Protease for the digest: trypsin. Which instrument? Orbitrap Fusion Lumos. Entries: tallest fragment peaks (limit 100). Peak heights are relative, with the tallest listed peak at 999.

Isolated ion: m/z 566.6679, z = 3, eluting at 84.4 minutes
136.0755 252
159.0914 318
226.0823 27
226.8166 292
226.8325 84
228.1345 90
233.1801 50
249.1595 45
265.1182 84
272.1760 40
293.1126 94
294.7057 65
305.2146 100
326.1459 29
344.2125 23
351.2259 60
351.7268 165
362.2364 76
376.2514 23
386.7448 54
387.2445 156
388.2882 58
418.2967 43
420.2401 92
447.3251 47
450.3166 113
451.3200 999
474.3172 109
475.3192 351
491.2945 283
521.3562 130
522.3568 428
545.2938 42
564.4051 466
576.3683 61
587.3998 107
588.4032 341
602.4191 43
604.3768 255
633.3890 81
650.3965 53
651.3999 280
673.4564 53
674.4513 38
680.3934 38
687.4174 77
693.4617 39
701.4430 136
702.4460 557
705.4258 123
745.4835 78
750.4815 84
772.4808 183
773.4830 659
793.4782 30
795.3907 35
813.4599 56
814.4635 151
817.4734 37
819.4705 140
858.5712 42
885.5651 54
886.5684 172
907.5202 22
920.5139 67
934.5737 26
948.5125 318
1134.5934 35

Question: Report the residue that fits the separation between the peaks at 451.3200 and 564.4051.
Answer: Observed difference: 113.0851. Matching residue: leucine or isoleucine (L/I). Residue mass: 113.0841.

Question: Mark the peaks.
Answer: W immonium = 159.0914 | cleaved tag = 305.2146 | y1 = 451.3200 | b1 = 491.2945 | y2 = 564.4051 | b2 = 604.3768 | b3-H2O = 687.4174 | b3 = 705.4258 | y3 = 750.4815 | b4 = 819.4705 | a5 = 920.5139 | b5 = 948.5125 | b6 = 1134.5934

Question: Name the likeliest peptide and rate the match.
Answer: [TMTpro]-WITNEWIK[TMTpro]
Probability correct: 99%
Further peaks fit a co-eluting peptide: [TMTpro]-GILNALYEAK[TMTpro], 3+, precursor 567.35. Ions: b2 = 475.3192 | y2 = 522.3568 | b3 = 588.4032 | y3 = 651.3999 | b4 = 702.4460 | b5 = 773.4830 | y4 = 814.4635 | b6 = 886.5684